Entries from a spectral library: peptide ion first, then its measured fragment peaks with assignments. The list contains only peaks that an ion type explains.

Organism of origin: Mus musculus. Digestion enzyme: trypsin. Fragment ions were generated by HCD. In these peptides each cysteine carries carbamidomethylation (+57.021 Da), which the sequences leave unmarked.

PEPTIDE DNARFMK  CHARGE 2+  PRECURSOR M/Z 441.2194
104.053; 28 = immonium M / 112.087; 7 = immonium R-NH3 / 120.081; 33 = immonium F / 129.103; 100 = y1-H2O / 130.086; 63 = y1-NH3 / 147.113; 53 = y1 / 202.083; 7 = a2 / 212.067; 5 = b2-H2O / 213.051; 7 = b2-NH3 / 230.077; 17 = b2
278.153; 8 = y2 / 342.189; 6 = int(NAR) / 383.705; 9 = y6++ / 425.221; 5 = y3 / 457.216; 44 = b4 / 489.259; 4 = int(NARF) / 576.289; 22 = a5 / 581.322; 6 = y4 / 587.258; 6 = b5-NH3 / 604.285; 24 = b5
635.334; 6 = y5-NH3 / 652.360; 26 = y5 / 707.330; 27 = a6 / 735.324; 10 = b6 / 766.404; 5 = y6
Match confidence: 99%

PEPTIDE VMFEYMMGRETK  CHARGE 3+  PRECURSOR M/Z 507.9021
102.055; 9 = immonium E / 104.053; 33 = immonium M / 120.081; 100 = immonium F / 129.102; 37 = y1-H2O / 130.086; 19 = y1-NH3 / 136.076; 55 = immonium Y / 147.113; 24 = y1 / 203.121; 78 = a2 / 230.150; 3 = y2-H2O / 231.116; 12 = b2
248.161; 12 = y2 / 249.123; 51 = int(FE-CO) / 251.121; 31 = int(MF-CO) / 265.118; 13 = int(EY-CO) / 267.116; 12 = int(YM-CO) / 277.118; 46 = int(FE) / 279.116; 12 = int(MF) / 293.114; 6 = int(EY) / 295.111; 8 = int(YM) / 408.159; 8 = int(MFE)
426.706; 3 = y7++ / 440.182; 14 = int(FEY) / 563.754; 5 = y9-H2O++ / 572.760; 3 = y9++ / 573.300; 4 = y5-NH3 / 590.326; 23 = y5 / 646.297; 4 = y10++ / 703.354; 4 = y6-H2O / 704.340; 5 = y6-NH3 / 721.366; 45 = y6
835.381; 6 = y7-NH3 / 852.407; 40 = y7 / 1015.470; 39 = y8 / 1144.512; 12 = y9
Match confidence: 99%

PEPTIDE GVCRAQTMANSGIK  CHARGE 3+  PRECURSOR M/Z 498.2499
101.071; 3 = immonium Q / 104.053; 9 = immonium M / 129.102; 100 = a2 / 130.086; 17 = y1-NH3 / 133.043; 6 = immonium C(cam) / 147.113; 20 = y1 / 157.097; 13 = b2 / 186.087; 2 = int(AN) / 202.082; 4 = int(NS) / 259.104; 3 = int(NSG)
260.197; 5 = y2 / 317.141; 4 = int(CR) / 317.218; 6 = y3 / 330.140; 2 = int(ANSG) / 388.176; 2 = int(CRA) / 404.250; 9 = y4 / 473.228; 4 = b4 / 501.267; 2 = y5-NH3 / 516.235; 7 = int(CRAQ) / 518.293; 7 = y5
544.265; 3 = b5 / 589.330; 18 = y6 / 617.282; 4 = b12++ / 644.329; 3 = a6 / 659.821; 3 = y12-H2O++ / 660.316; 5 = y12-NH3++ / 668.826; 14 = y12++ / 672.325; 5 = b6 / 720.374; 7 = y7 / 745.378; 3 = a7
755.362; 3 = b7-H2O / 773.371; 4 = b7 / 821.418; 5 = y8
Match confidence: 99%